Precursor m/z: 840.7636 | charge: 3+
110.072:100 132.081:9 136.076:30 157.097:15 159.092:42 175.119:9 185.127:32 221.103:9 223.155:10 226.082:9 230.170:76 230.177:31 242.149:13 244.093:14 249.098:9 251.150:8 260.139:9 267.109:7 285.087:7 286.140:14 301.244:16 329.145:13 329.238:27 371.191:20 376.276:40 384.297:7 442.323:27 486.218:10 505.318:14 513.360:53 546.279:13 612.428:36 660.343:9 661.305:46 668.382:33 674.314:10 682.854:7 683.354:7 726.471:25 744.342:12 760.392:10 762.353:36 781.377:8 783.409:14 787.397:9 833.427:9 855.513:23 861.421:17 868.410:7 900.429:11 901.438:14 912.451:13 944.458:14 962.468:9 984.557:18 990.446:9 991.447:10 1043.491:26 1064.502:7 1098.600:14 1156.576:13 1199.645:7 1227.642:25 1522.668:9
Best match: [+229.1629]-VLAVNQ[+0.9840]ENEHLMEDYEK[+229.1629] - 0.98
Calculated monoisotopic mass: 2519.2620 Da | Error: +2.8 ppm | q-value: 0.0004 | Source protein: Alpha-actinin-4 (ACTN4, O43707) | Protein's organism: Homo sapiens | Measured neutral mass: 2519.269 Da
Explained peaks: 376.276 [y1], 505.318 [y2], 668.382 [y3], 783.409 [y4], 912.451 [y5], 1043.491 [y6], 1156.576 [y7], 329.238 [b1], 442.323 [b2], 513.360 [b3], 612.428 [b4], 726.471 [b5], 855.513 [b6], 984.557 [b7], 1098.600 [b8], 1227.642 [b9], 682.854 [b10^2], 301.244 [a1], 1199.645 [a9], 185.127 [int. LA], 223.155 [int. HL-CO], 244.093 [int. NQ[+0.9840]], 249.098 [int. EH-H2O], 251.150 [int. HL], 267.109 [int. EH], 110.072 [imm(H)], 136.076 [imm(Y)], 230.170 [cleaved tag], 683.354 [b10^2 13C]

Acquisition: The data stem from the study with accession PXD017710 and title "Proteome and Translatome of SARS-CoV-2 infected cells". The origin of the sample is Homo sapiens. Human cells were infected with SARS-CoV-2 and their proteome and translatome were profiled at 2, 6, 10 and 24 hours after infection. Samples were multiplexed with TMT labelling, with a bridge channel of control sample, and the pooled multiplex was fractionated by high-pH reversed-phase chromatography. Sample conditions: run type: fraction series; material: cells; fraction: 2. Proteins were proteolysed with trypsin. Fragmentation was carried out by HCD, with Q Exactive HF as the instrument.